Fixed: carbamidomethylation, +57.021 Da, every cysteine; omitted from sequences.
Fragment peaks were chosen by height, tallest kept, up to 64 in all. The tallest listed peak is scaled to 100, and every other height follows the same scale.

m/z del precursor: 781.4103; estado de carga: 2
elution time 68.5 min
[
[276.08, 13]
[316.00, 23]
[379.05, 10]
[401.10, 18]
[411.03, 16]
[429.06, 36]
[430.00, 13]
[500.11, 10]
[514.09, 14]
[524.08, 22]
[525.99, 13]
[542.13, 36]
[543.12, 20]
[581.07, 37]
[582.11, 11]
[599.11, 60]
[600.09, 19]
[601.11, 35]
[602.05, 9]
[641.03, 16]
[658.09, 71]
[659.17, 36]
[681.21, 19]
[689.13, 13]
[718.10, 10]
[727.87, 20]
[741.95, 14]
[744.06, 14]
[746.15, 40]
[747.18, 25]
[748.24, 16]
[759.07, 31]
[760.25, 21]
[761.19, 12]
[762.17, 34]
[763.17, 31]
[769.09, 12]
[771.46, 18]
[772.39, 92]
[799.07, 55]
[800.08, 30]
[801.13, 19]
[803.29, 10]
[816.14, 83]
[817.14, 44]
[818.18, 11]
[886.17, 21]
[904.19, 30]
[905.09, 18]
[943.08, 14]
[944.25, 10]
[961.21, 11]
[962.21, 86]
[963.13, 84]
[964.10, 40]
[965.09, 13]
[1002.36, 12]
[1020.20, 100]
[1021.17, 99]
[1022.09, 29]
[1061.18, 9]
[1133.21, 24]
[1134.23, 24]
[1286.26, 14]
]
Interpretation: SLDIIGFGTGPDLEK - 0.99
Mods: none
Elemental formula: C70H112N16O24
Theoretical neutral mass: 1560.8035 Da
Mass error: +1.6 ppm
Matched intensity: 57%
Bonds covered: 10 of 14
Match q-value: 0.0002
Labelled peaks:
[
[276.08, 13] = y2+
[316.00, 23] = b3+
[379.05, 10] = ?
[401.10, 18] = a4+
[411.03, 16] = b4-H2O+
[429.06, 36] = b4+
[430.00, 13] = b4+ isotope
[500.11, 10] = ?
[514.09, 14] = a5+
[524.08, 22] = b5-H2O+
[525.99, 13] = ?
[542.13, 36] = b5+
[543.12, 20] = ?
[581.07, 37] = b6-H2O+
[582.11, 11] = b6-H2O+ isotope
[599.11, 60] = b6+
[600.09, 19] = b6+ isotope
[601.11, 35] = y5+
[602.05, 9] = y5+ isotope
[641.03, 16] = y6-NH3+
[658.09, 71] = y6+
[659.17, 36] = y6+ isotope
[681.21, 19] = y13++
[689.13, 13] = ?
[718.10, 10] = ?
[727.87, 20] = ?
[741.95, 14] = ?
[744.06, 14] = ?
[746.15, 40] = b7+
[747.18, 25] = b7+ isotope
[748.24, 16] = ?
[759.07, 31] = y7+
[760.25, 21] = ?
[761.19, 12] = ?
[762.17, 34] = ?
[763.17, 31] = ?
[769.09, 12] = ?
[771.46, 18] = ?
[772.39, 92] = prec-H2O++
[799.07, 55] = ?
[800.08, 30] = ?
[801.13, 19] = ?
[803.29, 10] = b8+
[816.14, 83] = y8+
[817.14, 44] = y8+ isotope
[818.18, 11] = ?
[886.17, 21] = b9-H2O+
[904.19, 30] = b9+
[905.09, 18] = b9+ isotope
[943.08, 14] = ?
[944.25, 10] = ?
[961.21, 11] = b10+
[962.21, 86] = ?
[963.13, 84] = ?
[964.10, 40] = ?
[965.09, 13] = ?
[1002.36, 12] = ?
[1020.20, 100] = y10+
[1021.17, 99] = ?
[1022.09, 29] = ?
[1061.18, 9] = ?
[1133.21, 24] = y11+
[1134.23, 24] = ?
[1286.26, 14] = b13+
]

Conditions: Digestion enzyme: trypsin. Precursors were fragmented using CID. Expect fragment mass errors of up to 0.5 m/z.